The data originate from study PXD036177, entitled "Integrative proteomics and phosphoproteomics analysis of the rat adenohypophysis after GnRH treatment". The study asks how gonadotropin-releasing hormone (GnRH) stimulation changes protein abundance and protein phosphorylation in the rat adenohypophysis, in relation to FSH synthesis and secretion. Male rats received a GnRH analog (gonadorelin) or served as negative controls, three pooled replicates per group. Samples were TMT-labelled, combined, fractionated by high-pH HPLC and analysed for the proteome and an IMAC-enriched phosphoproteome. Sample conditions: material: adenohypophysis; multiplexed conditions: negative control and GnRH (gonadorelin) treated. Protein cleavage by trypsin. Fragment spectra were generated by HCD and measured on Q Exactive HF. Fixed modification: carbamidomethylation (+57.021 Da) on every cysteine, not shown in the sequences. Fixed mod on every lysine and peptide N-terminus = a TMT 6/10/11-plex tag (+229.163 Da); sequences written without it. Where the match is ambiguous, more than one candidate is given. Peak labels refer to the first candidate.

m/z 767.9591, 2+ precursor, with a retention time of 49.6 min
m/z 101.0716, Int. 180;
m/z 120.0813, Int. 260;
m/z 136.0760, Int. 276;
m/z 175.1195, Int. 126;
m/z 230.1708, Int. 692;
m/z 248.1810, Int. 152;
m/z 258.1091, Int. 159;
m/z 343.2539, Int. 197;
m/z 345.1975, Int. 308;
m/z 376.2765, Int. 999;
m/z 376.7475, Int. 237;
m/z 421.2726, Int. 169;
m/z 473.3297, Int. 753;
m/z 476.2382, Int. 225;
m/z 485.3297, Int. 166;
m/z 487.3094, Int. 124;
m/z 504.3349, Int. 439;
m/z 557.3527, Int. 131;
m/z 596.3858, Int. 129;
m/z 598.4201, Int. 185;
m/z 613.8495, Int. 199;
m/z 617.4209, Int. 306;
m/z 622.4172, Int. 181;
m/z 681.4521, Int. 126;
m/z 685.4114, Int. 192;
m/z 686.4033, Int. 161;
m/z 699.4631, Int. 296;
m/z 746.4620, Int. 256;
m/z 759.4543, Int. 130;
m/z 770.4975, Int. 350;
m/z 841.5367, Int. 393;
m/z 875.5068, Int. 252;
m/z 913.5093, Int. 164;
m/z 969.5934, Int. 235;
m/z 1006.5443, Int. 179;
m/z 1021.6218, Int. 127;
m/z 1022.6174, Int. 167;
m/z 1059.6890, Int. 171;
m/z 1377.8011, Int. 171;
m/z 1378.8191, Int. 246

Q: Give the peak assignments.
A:
376.2765: y1
622.4172: y3
1059.6890: y7
345.1975: b1
476.2382: b2
913.5093: b6
759.4543: precursor-NH3++
120.0813: immonium F
230.1708: tag ion

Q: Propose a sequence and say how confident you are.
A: DMPLNIFVK [confident, 98%]
Likely also present: LAALTAAQQEAMEELQK (3+, m/z 768.43): b3 485.3297, y2 504.3349, y3 617.4209, b5 699.4631, y4 746.4620, b6 770.4975, b7 841.5367, y5 875.5068, b8 969.5934, y6 1006.5443